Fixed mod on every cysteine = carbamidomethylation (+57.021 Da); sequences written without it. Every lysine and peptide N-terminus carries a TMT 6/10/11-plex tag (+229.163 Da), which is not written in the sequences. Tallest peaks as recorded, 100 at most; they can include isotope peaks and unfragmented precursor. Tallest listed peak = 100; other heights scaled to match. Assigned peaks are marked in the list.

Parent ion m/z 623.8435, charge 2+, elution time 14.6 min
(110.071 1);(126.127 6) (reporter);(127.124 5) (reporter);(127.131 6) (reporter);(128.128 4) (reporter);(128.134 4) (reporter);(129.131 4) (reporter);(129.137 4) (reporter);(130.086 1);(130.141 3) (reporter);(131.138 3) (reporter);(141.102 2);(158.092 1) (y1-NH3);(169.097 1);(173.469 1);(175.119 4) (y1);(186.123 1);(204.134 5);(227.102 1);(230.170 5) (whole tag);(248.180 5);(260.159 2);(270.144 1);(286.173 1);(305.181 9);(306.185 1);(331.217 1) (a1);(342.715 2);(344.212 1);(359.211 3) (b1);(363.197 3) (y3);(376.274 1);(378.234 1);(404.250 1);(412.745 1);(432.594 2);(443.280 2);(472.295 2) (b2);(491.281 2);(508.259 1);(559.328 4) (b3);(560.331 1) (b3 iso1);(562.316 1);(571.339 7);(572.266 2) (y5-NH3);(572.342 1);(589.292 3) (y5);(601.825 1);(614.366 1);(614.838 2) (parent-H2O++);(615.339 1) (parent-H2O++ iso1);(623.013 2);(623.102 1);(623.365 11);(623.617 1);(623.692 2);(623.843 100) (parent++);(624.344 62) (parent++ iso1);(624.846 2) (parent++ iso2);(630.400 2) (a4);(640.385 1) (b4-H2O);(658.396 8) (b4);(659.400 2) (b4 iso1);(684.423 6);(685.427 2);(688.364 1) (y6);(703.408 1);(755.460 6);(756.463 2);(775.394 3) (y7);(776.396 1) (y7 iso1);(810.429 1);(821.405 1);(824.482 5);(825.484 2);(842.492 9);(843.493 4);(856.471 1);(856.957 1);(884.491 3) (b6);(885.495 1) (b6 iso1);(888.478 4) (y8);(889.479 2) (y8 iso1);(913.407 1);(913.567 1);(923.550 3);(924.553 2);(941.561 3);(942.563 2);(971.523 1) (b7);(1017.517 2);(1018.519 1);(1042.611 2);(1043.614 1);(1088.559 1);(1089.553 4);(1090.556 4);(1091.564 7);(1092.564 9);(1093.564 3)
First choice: ELSVPESTR
How sure: 99%
Mods: only the fixed ones; Molecular formula: C50[13C]4H92N13[15N]O19; Calculated monoisotopic mass: 1245.6768 Da; Backbone bonds with an ion: 7 of 8; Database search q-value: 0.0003; Protein match: Cleavage and polyadenylation specificity factor subunit 2 (CTHT_0017020, G0S2F2); Observed mass: 1245.672 Da; Order taken from the database: P5-E6

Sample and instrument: Species sampled: Thermochaetoides thermophila. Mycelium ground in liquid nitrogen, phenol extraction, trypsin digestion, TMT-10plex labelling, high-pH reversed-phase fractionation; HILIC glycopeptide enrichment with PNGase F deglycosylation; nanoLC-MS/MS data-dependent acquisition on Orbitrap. Recorded for this sample: strain: CGMCC 3.17990; material: mycelium; medium: CCM medium; time: 3 days growth; temperature: 30, 50 and 55 °C mixed in one TMT set; fraction: 8. Proteins were cut into peptides with trypsin. Fragmentation was carried out by HCD, with Q Exactive Plus as the instrument.